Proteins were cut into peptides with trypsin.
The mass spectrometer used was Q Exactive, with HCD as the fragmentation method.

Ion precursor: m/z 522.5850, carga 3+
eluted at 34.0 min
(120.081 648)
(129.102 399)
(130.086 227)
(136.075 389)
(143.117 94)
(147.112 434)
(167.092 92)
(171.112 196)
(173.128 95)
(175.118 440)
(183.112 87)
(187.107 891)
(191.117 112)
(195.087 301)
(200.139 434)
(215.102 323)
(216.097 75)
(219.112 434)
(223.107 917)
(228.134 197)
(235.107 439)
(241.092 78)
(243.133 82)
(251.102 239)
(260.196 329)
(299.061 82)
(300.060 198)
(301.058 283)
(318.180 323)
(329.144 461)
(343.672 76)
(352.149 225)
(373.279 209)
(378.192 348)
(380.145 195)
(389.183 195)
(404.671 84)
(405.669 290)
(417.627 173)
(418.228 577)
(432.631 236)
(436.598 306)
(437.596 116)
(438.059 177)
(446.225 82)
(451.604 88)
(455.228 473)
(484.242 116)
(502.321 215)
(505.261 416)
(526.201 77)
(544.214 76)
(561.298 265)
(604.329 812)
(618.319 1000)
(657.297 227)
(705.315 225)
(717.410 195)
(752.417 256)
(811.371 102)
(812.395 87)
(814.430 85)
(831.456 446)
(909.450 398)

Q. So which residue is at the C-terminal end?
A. The residue is arginine (R).

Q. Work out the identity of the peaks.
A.
120.081: immonium F
175.118: y1
228.134: int(GGI)
235.107: a2
378.192: y7++
446.225: y9-H2O++
455.228: y9++
484.242: y14+++
526.201: b5-H2O
544.214: b5
561.298: y5
618.319: y6
657.297: b6
811.371: b8
812.395: y8
909.450: y9

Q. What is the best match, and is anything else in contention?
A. DFGHSIPGHGGITDR
Est. probability: 99%
Next best: nothing close